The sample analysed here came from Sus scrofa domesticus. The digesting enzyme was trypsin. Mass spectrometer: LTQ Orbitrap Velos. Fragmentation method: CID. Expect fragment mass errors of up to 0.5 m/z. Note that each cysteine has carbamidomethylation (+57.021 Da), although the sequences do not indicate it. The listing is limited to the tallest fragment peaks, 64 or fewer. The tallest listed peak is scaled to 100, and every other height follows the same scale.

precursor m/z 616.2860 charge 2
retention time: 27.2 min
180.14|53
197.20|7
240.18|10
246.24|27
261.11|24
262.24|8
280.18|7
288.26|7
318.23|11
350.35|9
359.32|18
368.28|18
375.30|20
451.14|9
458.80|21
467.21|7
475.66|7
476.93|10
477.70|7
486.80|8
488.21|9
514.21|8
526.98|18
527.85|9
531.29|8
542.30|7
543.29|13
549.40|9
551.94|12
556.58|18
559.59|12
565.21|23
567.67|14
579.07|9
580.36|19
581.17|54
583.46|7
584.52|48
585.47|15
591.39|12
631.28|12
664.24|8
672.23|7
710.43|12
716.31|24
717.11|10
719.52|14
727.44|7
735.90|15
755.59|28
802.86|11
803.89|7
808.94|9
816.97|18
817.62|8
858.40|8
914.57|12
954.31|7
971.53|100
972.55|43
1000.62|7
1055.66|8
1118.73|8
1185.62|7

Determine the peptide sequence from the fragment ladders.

The precursor is at m/z 616.2860, its charge is 2+, and its neutral mass is 1230.557 Da.

y ladder as read from the C-terminus, with water plus a proton (19.018) as the base:
y2 246.24: +227.22 = a gap (could be A + R, or K/Q + V, or L/I + N, in either order)
y3 375.30: +129.06 = E
y 716.31: +341.01 = a stretch that the mass alone does not identify
y 817.62: +101.31 = T
y 914.57: +96.95 = P
y 971.53: +56.96 = G
y 1118.73: +147.20 = a gap consistent with F, or M(+15.99)
Gap between the last y ion and the whole peptide (MH+): 112.83 = L/I

b-ion series, N-terminus onward, starting at 1.007 (a proton):
b2 261.11: +260.10 = a gap (could be E + M, or F + L/I, or L/I + M(+15.99), or P + Y, in either order)
b3 318.23: +57.12 = G
b 631.28: +313.05 = a stretch that the mass alone does not identify

b 631.28 plus y 716.31 differs from the neutral mass plus two protons by 115.02 = D
b 631.28 plus y 375.30 differs from the neutral mass plus two protons by 225.99 = a gap (could be E + P, or L/I + L/I, in either order)

Reading, N- to C-terminus: L<gap 147.20>GPTD<gap 225.99>E<gap 227.22> (unresolved stretches are given as masses). Read L as L or I.

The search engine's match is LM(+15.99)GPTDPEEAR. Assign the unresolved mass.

M(+15.99) weighs 147.035, for the gap of 147.20.
PE weighs 226.095, for the gap of 225.99.
AR weighs 227.138, for the gap of 227.22.
The whole peptide comes to 1230.555 Da, against 1230.557 measured.

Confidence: high
Peak labels:
  246.24 y2
  261.11 b2
  318.23 b3
  375.30 y3
  583.46 y5-H2O
  631.28 b6
  710.43 b7-H2O
  716.31 y6
  817.62 y7
  914.57 y8
  954.31 y9-NH3
  971.53 y9
  972.55 y9 13C
  1118.73 y10